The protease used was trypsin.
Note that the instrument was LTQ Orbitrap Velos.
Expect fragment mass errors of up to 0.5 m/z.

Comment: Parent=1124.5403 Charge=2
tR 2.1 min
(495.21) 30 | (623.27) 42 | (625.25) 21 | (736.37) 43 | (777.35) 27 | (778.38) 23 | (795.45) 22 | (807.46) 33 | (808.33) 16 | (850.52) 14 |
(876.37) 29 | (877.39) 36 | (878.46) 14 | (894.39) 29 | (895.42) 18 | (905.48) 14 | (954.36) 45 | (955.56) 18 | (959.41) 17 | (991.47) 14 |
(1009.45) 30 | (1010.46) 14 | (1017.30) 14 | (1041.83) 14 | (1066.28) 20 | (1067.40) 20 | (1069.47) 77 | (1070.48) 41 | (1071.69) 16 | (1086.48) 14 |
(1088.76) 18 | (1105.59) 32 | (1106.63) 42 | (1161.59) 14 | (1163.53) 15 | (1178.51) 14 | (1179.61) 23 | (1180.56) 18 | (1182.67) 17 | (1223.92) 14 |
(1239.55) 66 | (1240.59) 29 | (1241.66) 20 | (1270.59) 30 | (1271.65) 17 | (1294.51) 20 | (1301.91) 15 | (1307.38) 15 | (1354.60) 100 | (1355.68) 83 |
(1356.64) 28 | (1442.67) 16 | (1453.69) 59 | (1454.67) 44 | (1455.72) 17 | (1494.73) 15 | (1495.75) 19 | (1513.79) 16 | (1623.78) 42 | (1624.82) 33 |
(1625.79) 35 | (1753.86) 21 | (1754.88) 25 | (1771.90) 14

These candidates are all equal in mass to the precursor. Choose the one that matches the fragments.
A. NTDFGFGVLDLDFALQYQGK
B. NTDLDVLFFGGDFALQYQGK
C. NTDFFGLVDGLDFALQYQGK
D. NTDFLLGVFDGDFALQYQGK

The answer is NTDFFGLVDGLDFALQYQGK, option C. Matched b and y ions by option: 15 for A, 14 for B, 23 for C and 14 for D.

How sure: confident, 99%
Assignments: 495.21 y4 | 623.27 y5 | 625.25 b5 | 736.37 y6 | 777.35 b7-18 | 795.45 b7 | 807.46 y7 | 808.33 y7 isotope | 876.37 b8-18 | 877.39 b8-17 | 878.46 b8-17 isotope | 894.39 b8 | 895.42 b8 isotope | 954.36 y8 | 955.56 y8 isotope | 959.41 y17^2+ | 991.47 b9-18 | 1009.45 b9 | 1010.46 b9 isotope | 1069.47 y9 | 1070.48 y9 isotope | 1161.59 b11-18 | 1179.61 b11 | 1180.56 b11 isotope | 1182.67 y10 | 1239.55 y11 | 1240.59 y11 isotope | 1294.51 b12 | 1354.60 y12 | 1355.68 y12 isotope | 1453.69 y13 | 1454.67 y13 isotope | 1494.73 b14-18 | 1623.78 y15 | 1624.82 y15 isotope | 1753.86 b16 or y16-17